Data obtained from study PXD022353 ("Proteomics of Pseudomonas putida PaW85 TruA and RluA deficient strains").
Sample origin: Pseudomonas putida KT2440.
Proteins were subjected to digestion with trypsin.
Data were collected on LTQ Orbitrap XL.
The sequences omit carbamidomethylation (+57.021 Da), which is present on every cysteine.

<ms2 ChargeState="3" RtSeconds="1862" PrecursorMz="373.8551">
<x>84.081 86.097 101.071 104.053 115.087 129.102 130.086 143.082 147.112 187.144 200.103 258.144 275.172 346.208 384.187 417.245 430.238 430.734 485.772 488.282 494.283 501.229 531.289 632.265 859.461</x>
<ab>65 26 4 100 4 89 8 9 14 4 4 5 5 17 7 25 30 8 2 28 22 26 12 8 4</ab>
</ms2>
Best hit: KADDAMAAAQK - almost certain, 99%
Modifications: none
Theoretical neutral mass: 1118.5390 Da
Share of listed intensity explained: 78%
Bond coverage: 6 of 10
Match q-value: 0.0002
Source protein: Major outer membrane lipoprotein (oprI, Q88KG8)
Position in protein: 51-61
Taxon: Pseudomonas putida
Observed mass: 1118.543 Da
Fragment matches: 84.081 imm(K-17), 101.071 imm(Q), 104.053 imm(M), 115.087 int. AA-28, 129.102 y1-18, 130.086 y1-17, 143.082 int. AA, 147.112 y1, 200.103 int. AQ, 258.144 y2-17, 275.172 y2, 346.208 y3, 417.245 y4, 488.282 y5, 501.229 b5, 632.265 b6